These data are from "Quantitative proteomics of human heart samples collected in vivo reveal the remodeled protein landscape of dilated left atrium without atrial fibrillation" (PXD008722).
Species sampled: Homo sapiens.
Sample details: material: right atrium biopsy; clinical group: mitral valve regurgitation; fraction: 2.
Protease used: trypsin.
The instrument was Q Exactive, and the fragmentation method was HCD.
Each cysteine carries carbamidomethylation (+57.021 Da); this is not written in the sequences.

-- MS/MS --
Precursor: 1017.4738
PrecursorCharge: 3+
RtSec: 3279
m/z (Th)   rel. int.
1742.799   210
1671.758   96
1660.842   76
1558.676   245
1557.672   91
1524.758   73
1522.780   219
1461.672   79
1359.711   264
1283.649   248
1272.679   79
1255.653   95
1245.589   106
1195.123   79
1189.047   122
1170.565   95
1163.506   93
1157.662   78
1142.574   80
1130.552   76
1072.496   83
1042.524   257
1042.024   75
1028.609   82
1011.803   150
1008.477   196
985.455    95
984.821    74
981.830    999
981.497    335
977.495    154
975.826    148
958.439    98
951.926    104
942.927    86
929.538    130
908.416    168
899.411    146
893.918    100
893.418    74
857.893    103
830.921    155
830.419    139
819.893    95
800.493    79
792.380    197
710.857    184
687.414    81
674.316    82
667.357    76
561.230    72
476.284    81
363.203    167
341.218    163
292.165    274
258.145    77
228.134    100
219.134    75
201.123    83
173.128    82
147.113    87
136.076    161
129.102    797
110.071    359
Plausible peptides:
1. KMDADLSQLQTEVEEAVQECRNAEEK [90%]
Mods: only the fixed ones
Molecular formula: C123H204N36O50S2
Calculated mass: 3049.3968 Da
Matched intensity: 22%
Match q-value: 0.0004
Protein match: Myosin-7 (MYH7, P12883)
Location: 1729-1754
Organism: Homo sapiens
Precursor neutral mass: 3049.400 Da
Ions assigned: 147.11 = y1 | 1163.51 = y9 | 1189.05 = y20 2+ | 1245.59 = y21 2+ | 561.23 = b5 | 674.32 = b6 | 1130.55 = b10 | 1008.48 = b18 2+ | 129.10 = y1-H2O | 258.15 = y2-H2O | 951.93 = y16-H2O 2+ | 1072.50 = y18-H2O 2+ | 985.46 = b9-NH3 | 1011.80 = precursor-NH3 3+